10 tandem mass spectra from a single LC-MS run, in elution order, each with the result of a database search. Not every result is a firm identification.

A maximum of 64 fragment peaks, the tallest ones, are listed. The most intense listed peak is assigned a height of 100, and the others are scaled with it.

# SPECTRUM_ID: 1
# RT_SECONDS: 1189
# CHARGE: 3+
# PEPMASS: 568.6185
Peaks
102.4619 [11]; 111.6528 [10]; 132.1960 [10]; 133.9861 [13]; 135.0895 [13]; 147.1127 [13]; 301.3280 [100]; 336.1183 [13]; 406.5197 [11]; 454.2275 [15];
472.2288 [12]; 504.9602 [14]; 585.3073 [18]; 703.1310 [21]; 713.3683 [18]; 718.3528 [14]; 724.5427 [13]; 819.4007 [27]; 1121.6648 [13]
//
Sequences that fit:
* RNNSLQTATENTQAR - 90%
Intensity explained: 25% | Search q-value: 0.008 | Protein: FK506-binding protein 15 (Fkbp15, Q6P9Q6) | Taxon: Mus musculus | Observed mass: 1702.834 Da
Explained peaks: 472.23 -> b4, 585.31 -> b5, 713.37 -> b6, 718.35 -> y6, 819.40 -> y7

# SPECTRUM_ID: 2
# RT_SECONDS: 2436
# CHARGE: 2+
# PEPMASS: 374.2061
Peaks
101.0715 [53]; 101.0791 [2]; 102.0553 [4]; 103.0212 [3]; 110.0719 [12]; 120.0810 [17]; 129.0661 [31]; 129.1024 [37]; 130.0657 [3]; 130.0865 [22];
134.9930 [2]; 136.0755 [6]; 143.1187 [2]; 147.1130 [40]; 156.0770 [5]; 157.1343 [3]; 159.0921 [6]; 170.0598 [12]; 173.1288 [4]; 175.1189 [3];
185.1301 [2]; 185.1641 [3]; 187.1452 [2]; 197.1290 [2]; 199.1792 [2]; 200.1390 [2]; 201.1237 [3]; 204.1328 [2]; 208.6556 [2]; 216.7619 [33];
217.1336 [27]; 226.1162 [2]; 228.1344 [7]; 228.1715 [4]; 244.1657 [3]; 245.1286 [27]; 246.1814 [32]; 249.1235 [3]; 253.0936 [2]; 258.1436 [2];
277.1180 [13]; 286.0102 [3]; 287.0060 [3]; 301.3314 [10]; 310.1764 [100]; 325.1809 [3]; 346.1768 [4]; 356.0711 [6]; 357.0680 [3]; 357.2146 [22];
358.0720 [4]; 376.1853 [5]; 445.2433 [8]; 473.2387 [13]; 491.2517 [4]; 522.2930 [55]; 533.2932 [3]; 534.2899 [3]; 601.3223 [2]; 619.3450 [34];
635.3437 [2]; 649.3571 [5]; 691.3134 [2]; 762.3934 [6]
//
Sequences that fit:
* GAPFEVK - 40%
Observed mass: 746.398 Da
Explained peaks: 101.07 -> a2, 102.06 -> imm(E), 120.08 -> imm(F), 129.07 -> b2, 129.10 -> y1-H2O, 130.09 -> y1-NH3, 147.11 -> y1, 217.13 -> internal PF-CO, 226.12 -> b3, 228.17 -> y2-H2O, 245.13 -> internal PF, 246.18 -> y2, 249.12 -> internal FE-CO, 277.12 -> internal FE, 310.18 -> y5++, 357.21 -> y3-H2O, 376.19 -> internal FEV, 473.24 -> internal PFEV, 522.29 -> y4, 619.35 -> y5

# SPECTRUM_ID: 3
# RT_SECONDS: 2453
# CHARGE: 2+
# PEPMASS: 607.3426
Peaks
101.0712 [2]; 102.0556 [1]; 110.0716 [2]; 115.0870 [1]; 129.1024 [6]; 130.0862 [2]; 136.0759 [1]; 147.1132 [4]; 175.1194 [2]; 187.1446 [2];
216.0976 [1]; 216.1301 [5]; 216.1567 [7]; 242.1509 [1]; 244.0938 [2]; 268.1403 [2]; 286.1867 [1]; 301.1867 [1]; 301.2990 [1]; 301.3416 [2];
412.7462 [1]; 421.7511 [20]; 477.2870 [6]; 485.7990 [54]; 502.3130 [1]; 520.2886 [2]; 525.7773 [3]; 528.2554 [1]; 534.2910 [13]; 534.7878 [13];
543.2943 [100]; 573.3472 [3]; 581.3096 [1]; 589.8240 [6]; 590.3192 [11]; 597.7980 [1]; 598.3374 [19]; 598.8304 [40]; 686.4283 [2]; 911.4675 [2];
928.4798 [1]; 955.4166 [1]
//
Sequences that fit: unidentified
Observed mass: 1212.671 Da

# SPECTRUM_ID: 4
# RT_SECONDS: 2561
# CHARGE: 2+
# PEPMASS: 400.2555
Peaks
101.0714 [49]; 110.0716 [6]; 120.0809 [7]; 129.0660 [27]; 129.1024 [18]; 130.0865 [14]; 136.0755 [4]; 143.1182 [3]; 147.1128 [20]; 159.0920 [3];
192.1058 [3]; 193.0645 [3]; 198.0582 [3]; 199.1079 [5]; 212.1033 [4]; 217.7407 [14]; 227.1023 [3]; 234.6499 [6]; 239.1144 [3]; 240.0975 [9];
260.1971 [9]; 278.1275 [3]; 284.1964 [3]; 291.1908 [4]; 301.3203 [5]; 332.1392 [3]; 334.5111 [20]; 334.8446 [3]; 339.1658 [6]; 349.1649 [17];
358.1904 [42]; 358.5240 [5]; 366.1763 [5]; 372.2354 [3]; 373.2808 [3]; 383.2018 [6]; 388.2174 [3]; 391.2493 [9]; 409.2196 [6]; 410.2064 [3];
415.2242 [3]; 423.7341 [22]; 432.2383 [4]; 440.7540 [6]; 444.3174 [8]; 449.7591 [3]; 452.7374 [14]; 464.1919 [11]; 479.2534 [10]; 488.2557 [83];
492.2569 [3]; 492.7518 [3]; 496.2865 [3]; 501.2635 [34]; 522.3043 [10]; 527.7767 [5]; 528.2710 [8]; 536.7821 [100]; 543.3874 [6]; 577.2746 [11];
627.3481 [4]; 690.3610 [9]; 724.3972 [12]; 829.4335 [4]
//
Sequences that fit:
* QQVALLK - 90%
Intensity explained: 24% | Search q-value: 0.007 | Protein: Aminoacyl tRNA synthase complex-interacting multifunctional protein 1 (Aimp1, P31230) | Taxon: Mus musculus | Observed mass: 798.496 Da
Explained peaks: 101.07 -> a1, 129.10 -> y1-H2O, 130.09 -> y1-NH3, 147.11 -> y1, 239.11 -> b2-H2O, 240.10 -> b2-NH3, 260.20 -> y2, 284.20 -> internal VAL, 339.17 -> b3-NH3, 373.28 -> y3, 391.25 -> p-H2O++, 409.22 -> b4-H2O, 410.21 -> b4-NH3, 444.32 -> y4, 522.30 -> b5-H2O, 543.39 -> y5

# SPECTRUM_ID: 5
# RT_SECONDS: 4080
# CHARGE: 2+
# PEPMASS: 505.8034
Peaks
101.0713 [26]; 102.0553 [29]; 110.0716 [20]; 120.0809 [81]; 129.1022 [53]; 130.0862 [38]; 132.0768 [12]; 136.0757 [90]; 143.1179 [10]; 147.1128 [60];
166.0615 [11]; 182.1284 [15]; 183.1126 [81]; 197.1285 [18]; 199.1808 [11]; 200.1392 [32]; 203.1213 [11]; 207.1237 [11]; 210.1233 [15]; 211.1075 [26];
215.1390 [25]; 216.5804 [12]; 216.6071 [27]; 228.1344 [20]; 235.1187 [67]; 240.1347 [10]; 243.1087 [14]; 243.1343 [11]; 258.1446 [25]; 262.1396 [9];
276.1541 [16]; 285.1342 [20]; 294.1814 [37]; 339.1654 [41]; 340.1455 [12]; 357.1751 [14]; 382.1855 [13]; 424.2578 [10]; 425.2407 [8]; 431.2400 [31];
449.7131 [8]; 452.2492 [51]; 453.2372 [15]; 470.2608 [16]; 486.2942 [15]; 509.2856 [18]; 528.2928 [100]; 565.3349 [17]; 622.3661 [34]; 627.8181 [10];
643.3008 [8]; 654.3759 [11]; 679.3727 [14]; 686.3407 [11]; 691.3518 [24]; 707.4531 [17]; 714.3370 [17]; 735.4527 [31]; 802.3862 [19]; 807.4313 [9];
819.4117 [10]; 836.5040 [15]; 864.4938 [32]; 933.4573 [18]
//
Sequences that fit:
* [Gln->pyro-Glu]-QLRQLLEK - 65%
Observed mass: 1009.592 Da
Explained peaks: 101.07 -> imm(Q), 102.06 -> imm(E), 129.10 -> y1-H2O, 130.09 -> y1-NH3, 147.11 -> y1, 197.13 -> a2, 258.14 -> y2-H2O, 276.15 -> y2, 509.29 -> b4, 622.37 -> b5, 707.45 -> a6, 735.45 -> b6, 836.50 -> a7, 864.49 -> b7
Likely interfering peptide: QVEILNQYPHFK (3+, m/z 505.94): 228.13 -> b2, 294.18 -> y2, 357.18 -> b3, 431.24 -> y3, 470.26 -> b4, 528.29 -> y4, 691.35 -> y5, 819.41 -> y6, 933.46 -> y7

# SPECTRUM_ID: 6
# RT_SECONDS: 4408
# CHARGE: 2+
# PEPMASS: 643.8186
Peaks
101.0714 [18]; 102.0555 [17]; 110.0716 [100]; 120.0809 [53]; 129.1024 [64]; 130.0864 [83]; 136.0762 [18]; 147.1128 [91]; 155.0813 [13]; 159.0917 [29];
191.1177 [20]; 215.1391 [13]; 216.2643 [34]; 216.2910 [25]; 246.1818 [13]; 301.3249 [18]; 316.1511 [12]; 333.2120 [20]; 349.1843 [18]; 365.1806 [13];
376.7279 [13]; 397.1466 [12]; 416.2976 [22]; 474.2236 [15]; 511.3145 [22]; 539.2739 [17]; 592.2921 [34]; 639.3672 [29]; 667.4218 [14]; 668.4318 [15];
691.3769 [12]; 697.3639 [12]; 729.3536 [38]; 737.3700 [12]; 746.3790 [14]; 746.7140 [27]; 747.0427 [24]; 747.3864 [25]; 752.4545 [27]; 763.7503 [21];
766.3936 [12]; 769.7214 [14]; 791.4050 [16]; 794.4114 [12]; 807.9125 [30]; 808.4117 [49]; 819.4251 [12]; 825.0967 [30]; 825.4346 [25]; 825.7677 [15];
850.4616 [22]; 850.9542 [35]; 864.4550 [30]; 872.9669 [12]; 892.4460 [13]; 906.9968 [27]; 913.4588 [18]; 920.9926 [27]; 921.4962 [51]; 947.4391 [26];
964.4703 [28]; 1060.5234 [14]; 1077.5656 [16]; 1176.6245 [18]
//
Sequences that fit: no reliable match
Observed mass: 1285.623 Da

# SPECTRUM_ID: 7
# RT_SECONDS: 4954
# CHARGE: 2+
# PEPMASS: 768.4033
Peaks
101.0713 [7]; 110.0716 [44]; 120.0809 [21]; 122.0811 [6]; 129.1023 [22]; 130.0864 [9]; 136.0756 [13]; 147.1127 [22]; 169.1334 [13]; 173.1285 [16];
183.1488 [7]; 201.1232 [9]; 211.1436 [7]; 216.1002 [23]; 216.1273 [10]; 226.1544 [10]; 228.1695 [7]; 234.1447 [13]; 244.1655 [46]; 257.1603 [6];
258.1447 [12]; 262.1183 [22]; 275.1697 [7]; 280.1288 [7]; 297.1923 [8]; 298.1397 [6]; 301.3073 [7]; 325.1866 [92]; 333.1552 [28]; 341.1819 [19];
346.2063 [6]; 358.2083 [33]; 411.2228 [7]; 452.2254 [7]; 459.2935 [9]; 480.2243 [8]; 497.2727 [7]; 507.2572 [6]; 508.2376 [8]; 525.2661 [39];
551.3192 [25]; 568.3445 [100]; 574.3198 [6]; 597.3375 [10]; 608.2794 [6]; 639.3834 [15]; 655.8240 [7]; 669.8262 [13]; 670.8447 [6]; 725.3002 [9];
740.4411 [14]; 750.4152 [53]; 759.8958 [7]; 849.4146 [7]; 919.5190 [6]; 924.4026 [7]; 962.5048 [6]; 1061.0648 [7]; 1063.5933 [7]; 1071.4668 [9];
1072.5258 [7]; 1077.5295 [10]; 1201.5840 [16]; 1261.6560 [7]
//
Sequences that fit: unidentified
Observed mass: 1534.792 Da

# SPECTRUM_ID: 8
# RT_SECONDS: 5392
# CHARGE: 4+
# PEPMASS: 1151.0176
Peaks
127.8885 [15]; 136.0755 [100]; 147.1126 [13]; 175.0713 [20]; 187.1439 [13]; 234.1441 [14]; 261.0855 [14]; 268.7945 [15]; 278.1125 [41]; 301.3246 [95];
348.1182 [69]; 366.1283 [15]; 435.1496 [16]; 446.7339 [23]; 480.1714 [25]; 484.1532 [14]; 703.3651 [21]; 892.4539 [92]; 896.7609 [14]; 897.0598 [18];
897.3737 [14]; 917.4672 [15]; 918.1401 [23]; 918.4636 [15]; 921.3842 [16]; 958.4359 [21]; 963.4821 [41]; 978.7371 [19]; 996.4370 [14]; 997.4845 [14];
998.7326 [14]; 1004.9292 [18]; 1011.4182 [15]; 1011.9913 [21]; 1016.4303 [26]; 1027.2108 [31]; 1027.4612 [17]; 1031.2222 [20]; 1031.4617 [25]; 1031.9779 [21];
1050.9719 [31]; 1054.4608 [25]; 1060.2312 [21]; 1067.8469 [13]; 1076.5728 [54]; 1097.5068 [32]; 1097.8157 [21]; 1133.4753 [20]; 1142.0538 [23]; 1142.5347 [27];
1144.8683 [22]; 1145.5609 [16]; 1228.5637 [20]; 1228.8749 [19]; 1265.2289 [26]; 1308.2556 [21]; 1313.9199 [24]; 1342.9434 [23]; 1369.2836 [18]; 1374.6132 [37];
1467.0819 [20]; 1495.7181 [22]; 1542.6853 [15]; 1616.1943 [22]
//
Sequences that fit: none found
Observed mass: 4600.041 Da

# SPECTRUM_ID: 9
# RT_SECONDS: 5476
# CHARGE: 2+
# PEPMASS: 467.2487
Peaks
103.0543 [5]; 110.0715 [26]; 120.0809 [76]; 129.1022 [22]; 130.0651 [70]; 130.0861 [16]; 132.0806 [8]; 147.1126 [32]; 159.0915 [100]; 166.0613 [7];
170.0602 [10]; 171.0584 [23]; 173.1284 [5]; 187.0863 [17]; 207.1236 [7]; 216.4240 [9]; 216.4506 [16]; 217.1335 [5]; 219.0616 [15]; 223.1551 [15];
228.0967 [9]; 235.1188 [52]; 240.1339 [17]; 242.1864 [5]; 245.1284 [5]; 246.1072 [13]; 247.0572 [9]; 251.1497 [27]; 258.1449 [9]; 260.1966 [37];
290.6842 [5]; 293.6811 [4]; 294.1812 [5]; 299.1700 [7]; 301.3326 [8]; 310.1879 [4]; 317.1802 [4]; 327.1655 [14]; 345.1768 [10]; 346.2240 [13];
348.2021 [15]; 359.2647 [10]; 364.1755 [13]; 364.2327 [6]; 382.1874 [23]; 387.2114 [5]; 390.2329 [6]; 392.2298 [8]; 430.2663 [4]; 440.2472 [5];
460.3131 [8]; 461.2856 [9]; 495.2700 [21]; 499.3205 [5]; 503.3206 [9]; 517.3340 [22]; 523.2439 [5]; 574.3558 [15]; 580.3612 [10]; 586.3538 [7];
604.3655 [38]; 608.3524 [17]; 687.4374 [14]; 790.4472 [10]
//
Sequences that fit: no confident match
Observed mass: 932.483 Da
A peptide near this m/z would explain some peaks: FPHLLWSGTVLK (3+, m/z 466.60): 147.11 -> y1, 245.13 -> b2, 260.20 -> y2, 359.26 -> y3, 382.19 -> b3, 460.31 -> y4, 495.27 -> b4, 517.33 -> y5, 604.37 -> y6, 608.35 -> b5, 790.45 -> y7

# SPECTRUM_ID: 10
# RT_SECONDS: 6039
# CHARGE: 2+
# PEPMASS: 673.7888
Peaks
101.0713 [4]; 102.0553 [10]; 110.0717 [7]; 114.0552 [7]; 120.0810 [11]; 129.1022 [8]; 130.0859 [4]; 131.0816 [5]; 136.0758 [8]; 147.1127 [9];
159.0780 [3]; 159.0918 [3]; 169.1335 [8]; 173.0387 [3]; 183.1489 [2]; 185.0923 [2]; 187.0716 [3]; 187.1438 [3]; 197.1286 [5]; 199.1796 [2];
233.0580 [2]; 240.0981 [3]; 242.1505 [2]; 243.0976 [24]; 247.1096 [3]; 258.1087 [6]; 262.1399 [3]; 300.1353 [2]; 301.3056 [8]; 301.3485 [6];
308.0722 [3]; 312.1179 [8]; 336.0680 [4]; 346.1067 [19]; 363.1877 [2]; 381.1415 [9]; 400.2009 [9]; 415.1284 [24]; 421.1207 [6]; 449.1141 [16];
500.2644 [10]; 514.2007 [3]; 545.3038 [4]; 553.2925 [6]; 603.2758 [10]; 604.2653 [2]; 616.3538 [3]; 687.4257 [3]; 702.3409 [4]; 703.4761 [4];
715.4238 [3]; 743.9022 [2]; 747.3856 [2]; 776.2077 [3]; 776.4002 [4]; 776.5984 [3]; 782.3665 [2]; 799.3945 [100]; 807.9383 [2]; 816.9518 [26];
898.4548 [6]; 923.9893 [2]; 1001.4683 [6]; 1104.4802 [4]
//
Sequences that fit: no confident match
Observed mass: 1345.563 Da

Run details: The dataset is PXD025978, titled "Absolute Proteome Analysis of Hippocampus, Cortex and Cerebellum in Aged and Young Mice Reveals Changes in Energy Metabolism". The sample under study is from Mus musculus. Label-free total protein approach proteomics comparing young (1 month) and aged (22 month) mouse brains. Hippocampus, frontal cortex and cerebellum from five animals per age group were analysed to assess age-related changes in energy metabolism and neurotransmission proteins. Conditions of this sample: strain: C57BL/10J; extract: SDS lysate, MED FASP LysC and trypsin digest. The sample was digested using trypsin. Which instrument and fragmentation? Q Exactive HF and HCD.